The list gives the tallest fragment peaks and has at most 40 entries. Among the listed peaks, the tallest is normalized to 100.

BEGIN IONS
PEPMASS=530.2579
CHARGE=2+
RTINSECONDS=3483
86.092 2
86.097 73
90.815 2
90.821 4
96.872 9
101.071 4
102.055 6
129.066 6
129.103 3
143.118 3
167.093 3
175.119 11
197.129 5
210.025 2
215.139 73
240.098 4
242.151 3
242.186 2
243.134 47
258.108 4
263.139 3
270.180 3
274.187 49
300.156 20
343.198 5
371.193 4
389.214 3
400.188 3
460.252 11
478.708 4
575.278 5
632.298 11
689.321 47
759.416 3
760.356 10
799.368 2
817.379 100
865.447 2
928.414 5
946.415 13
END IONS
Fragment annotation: y_1 +R (175.119), y_2 +V (274.187), y_3 +D (389.214), y_4 +A (460.252), y_5 +D (575.278), y_6 +G (632.298), y_7 +G (689.321), y_8 +A (760.356), y_9 +G (817.379), y_10 +E (946.415), b_2 +LE (243.134), b_3 +G (300.156), b_4 +A (371.193), y_9-H2O (799.368), y_9-H2O^2+ (400.188), y_10-H2O (928.414), a_2 (215.139), a_4 (343.198), int. GA-CO (101.071), int. GA (129.066), int. EGA-H2O (240.098), int. EGA (258.108), imm. L/I (86.097), imm. E (102.055)
Match: LEGAGGDADVR
Confidence: 0.99
Modified residues: none; Formula: C42H70N14O18; Calculated mass: 1058.4993 Da; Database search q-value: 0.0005; Order taken from the database: none

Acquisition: Digestion enzyme: trypsin. Mass spectrometer: Q Exactive. Fragmentation method: HCD.